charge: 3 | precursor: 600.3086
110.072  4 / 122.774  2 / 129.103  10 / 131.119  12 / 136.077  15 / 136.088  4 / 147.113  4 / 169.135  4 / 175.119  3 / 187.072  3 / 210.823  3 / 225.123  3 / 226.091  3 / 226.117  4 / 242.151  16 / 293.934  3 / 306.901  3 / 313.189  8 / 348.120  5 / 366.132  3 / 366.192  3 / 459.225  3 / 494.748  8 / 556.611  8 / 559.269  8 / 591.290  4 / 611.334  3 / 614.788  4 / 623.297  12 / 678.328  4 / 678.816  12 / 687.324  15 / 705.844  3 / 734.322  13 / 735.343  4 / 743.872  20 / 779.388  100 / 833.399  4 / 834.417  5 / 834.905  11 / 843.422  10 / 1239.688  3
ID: IQALQQEAGEAEERAR
ID confidence: 99%
Formula: C73H123N25O28
Calculated mass: 1797.8969 Da
Intensity explained: 68%
Bond coverage: 10 of 15
Protein's organism: Pogona vitticeps
Labelled peaks: y1 = 175.119, y6^2+ = 366.192, y8^2+ = 459.225, y9^2+ = 494.748, y10^2+ = 559.269, y11^2+ = 623.297, y12^2+ = 687.324, y13^2+ = 743.872, y14^2+ = 779.388, y15^2+ = 843.422, b2 = 242.151, b3 = 313.189, y11-NH3^2+ = 614.788, y12-H2O^2+ = 678.328, y12-NH3^2+ = 678.816, y13-NH3^2+ = 735.343, y15-H2O^2+ = 834.417, y15-NH3^2+ = 834.905, b2-NH3 = 225.123, internal GE = 187.072

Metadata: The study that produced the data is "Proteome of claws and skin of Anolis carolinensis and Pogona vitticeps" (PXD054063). The study covers Anolis carolinensis and Pogona vitticeps. Tissue lysed in urea/thiourea/CHAPSO/DTT at 70 °C, homogenized, reduced, alkylated, SP3 bead cleanup, trypsin/LysC digestion, SPE; nano-LC Ultimate 3000 with Orbitrap Exploris 480 and FAIMS. Recorded for this sample: material: back skin. Cleaved with trypsin. Acquired on Orbitrap Exploris 480 with HCD.